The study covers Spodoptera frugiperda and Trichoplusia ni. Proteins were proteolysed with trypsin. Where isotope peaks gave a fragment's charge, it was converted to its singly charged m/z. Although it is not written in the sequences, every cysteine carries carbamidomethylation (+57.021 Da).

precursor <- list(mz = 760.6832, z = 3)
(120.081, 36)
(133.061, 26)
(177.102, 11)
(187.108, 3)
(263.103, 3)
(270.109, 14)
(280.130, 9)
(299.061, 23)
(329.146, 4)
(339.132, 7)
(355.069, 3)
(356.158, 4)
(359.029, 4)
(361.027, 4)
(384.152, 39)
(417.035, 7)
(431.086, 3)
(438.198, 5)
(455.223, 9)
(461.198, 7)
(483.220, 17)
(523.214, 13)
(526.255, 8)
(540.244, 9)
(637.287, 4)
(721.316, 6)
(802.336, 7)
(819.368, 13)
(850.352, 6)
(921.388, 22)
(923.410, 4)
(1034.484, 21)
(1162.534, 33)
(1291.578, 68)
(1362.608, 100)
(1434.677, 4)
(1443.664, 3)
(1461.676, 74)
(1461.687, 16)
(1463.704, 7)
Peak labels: b12 1362.61, b13 1461.68, b11 1291.58, int(PGDN) 384.15, F immonium 120.08, b10 1162.53, y1 133.06, b8 921.39, b9 1034.48, int(PGDNV) 483.22, int(PGD) 270.11, y8 819.37, y2 280.13, int(PGDNVG) 540.24, b8++ 461.20, y8-NH3 802.34, b7 850.35, b6 721.32, int(QEA) 329.15, b11-H2O++ 637.29, b2 187.11, y2-NH3 263.10, b13-H2O 1443.66
Sequences that fit:
* SVEMHHEALQEAVPGDNVGFN (0.99)
PTMs: none; Precursor error: +0.0 ppm; Matched intensity: 80%; Bonds covered: 11 of 20; Precursor neutral mass: 2279.028 Da; Specificity: one end was not made by the enzyme; Residues whose order the peaks leave open: S1-V2, E3-H6, P14-G19